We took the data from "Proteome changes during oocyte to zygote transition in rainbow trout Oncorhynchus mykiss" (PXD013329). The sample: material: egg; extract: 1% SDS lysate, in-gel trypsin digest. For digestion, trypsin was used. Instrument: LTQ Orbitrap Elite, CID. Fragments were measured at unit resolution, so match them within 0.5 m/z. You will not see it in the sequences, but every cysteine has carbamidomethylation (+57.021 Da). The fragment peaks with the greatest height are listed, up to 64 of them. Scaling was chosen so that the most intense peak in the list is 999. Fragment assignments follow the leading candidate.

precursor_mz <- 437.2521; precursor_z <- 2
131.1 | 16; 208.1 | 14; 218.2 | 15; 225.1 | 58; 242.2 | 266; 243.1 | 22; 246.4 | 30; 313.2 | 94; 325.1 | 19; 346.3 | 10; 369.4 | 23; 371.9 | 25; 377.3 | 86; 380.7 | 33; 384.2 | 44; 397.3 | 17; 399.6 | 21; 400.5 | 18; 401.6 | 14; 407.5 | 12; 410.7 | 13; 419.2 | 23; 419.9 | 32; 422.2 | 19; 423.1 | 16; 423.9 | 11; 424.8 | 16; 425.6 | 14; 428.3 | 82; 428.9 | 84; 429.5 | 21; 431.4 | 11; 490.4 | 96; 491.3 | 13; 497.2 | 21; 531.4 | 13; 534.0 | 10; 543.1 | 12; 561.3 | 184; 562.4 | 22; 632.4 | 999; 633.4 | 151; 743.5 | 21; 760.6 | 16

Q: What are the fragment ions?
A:
377.3,y3 +MAR
490.4,y4 +I
561.3,y5 +A
632.4,y6 +A
380.7,y7^2 +Q
242.2,b2 +IQ
313.2,b3 +A
384.2,b4 +A
743.5,y7-NH3
225.1,b2-NH3
428.3,prec-H2O^2
491.3,y4 iso1
562.4,y5 iso1
633.4,y6 iso1

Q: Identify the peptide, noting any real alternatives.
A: {"IQAAIMAR": 0.99}

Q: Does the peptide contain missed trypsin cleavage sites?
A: None.

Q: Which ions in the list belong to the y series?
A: y3, y4, y5, y6 and y7.